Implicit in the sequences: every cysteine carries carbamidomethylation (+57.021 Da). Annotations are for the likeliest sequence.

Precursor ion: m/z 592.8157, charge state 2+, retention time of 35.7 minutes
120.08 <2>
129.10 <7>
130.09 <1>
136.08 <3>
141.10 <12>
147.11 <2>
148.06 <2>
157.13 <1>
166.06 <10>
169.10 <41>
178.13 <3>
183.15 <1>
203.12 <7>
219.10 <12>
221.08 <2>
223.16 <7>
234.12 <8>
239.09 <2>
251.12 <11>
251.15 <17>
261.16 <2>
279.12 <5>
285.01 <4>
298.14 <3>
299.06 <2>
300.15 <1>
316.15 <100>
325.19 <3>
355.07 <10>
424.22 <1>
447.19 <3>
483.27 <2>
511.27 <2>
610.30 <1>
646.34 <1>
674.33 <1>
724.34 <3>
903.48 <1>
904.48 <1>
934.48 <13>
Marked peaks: 251.15: b2, 934.48: y7, 129.10: y1-H2O, 223.16: a2, 136.08: imm(Y), 724.34: y5, 147.11: y1, 261.16: y2, 610.30: y4, 424.22: y3, 130.09: y1-NH3
Best match: LHPINWYNK (0.99)
Precursor mass error: +2.5 ppm
Organism: Dicentrarchus labrax
Neutral mass: 1183.617 Da
Order not fixed by the main ion series: L1-H2, P3-I4

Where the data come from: The origin of the sample is Dicentrarchus labrax. Sample conditions: material: blood serum. The enzyme used for digestion was trypsin. Run on Orbitrap Exploris 480.